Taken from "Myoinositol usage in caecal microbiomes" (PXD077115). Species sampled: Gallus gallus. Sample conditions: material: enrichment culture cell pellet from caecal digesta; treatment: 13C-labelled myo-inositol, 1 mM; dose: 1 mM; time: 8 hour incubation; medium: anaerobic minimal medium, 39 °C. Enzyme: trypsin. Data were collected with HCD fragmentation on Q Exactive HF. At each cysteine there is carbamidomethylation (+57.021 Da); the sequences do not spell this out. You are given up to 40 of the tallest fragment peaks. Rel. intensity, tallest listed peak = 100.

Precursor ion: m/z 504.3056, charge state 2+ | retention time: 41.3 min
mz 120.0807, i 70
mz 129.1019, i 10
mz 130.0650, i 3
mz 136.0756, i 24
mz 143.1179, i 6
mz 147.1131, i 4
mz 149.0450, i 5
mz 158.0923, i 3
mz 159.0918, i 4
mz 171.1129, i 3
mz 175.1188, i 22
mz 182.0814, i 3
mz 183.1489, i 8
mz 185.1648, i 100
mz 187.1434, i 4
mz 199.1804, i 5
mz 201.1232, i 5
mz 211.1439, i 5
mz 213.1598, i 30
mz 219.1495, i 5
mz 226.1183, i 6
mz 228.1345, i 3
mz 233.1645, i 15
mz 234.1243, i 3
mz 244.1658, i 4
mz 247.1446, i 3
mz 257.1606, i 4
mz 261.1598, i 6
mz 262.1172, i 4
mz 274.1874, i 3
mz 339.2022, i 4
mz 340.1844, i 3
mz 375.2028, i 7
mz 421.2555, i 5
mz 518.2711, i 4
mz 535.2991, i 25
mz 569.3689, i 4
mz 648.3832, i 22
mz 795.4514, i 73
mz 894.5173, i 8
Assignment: LVFLNFVR (prob. 99%)
Modifications: none | Calculated monoisotopic mass: 1006.5964 Da | Matched intensity: 79% | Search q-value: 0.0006 | Protein: Lysophosphatidylserine lipase ABHD12 (ABHD12, Q5ZIN0) | Neutral mass: 1006.597 Da
Annotated peaks: 120.08 F immonium, 158.09 y1-NH3, 175.12 y1, 185.16 a2, 213.16 b2, 219.15 int(VF-CO), 228.13 int(LN), 233.16 int(FL-CO), 234.12 int(NF-CO), 247.14 int(VF), 257.16 y2-NH3, 261.16 int(FL), 262.12 int(NF), 274.19 y2, 375.20 int(FLN), 421.26 y3, 518.27 y4-NH3, 535.30 y4, 648.38 y5, 795.45 y6, 894.52 y7